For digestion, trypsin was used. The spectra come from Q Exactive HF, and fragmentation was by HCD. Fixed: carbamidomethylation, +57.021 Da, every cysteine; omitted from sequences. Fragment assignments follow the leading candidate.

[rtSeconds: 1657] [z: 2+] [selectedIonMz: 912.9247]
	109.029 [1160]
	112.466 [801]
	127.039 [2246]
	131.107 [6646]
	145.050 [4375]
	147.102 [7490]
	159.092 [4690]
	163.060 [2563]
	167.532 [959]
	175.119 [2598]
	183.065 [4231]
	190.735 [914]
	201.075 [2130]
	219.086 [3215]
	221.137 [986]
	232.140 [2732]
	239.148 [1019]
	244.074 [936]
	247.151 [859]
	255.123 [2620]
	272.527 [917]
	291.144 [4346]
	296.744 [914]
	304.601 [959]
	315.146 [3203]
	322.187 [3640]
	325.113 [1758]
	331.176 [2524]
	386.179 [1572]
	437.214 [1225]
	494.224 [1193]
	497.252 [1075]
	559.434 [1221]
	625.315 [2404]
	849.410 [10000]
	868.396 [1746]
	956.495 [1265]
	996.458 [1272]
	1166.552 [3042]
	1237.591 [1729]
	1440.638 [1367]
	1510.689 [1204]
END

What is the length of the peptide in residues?
Residues: 17.

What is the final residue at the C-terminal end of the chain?
Arginine, R.

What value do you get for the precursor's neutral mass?
The m/z less the proton mass (1.00728), all multiplied by 2, is 1823.835 Da.

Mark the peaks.
175.119: y1
232.140: y2
497.252: y4
625.315: y5
868.396: y7
996.458: y8
1166.552: y10
1237.591: y11
1510.689: y14
315.146: b3
386.179: b4
159.092: imm W

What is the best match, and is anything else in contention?
AGWASDAGLQQDQQHGR
Certainty: near certain, 99%

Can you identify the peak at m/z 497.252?
Identity of m/z 497.252: y4 - the last 4 residues (QHGR), charge 1+.

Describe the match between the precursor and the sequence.
The m/z should be 912.9222 in theory, so the error is +2.7 ppm.